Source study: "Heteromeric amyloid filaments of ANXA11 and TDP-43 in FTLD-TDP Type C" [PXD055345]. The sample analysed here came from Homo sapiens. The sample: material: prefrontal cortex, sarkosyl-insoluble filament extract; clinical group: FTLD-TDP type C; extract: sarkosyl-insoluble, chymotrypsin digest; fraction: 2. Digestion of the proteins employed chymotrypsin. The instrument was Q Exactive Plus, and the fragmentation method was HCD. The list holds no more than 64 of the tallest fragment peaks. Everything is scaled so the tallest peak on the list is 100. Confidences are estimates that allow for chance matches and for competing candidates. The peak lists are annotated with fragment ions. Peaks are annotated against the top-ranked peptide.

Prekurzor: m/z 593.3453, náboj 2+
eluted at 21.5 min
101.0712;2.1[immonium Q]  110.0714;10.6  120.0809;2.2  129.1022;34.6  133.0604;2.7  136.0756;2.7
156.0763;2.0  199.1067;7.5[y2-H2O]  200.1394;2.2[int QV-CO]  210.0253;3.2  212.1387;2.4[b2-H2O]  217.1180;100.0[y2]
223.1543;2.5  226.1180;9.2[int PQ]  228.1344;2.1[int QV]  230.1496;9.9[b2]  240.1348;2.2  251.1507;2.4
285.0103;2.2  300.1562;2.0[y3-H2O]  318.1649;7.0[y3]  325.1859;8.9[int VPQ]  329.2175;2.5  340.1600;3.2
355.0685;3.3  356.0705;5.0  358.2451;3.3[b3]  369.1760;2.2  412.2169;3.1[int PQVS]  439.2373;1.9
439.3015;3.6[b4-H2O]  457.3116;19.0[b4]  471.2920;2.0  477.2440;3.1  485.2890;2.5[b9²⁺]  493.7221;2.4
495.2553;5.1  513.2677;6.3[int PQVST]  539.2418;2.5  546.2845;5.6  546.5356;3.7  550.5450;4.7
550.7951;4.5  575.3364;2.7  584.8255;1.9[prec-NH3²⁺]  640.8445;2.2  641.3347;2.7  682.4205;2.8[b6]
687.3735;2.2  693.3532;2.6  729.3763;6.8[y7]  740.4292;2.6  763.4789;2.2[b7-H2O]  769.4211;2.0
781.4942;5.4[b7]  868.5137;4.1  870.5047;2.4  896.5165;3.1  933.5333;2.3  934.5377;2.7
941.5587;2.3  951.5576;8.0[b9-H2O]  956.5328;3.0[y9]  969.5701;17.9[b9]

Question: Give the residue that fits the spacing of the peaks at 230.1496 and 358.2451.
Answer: A residue mass of 128.0950, that of lysine (K), matches the observed gap of 128.0955.

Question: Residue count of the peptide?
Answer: 11 residues long.

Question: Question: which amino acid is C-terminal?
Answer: T, threonine.

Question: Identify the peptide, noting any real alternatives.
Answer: TKKVPQVSTPT
Estimated confidence: 99%
Close rivals: none found

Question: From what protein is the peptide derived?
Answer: Albumin (ALB, P02768), residues 436 to 446.

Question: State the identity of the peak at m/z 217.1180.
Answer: Ion: y2. m/z: 217.1180. Corresponds to the last 2 residues (PT), charge 1+.

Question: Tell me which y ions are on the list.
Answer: y2, y3, y7 and y9.

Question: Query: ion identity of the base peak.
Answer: You are looking at y2 at m/z 217.1180, which corresponds to the last 2 residues (PT), charge 1+.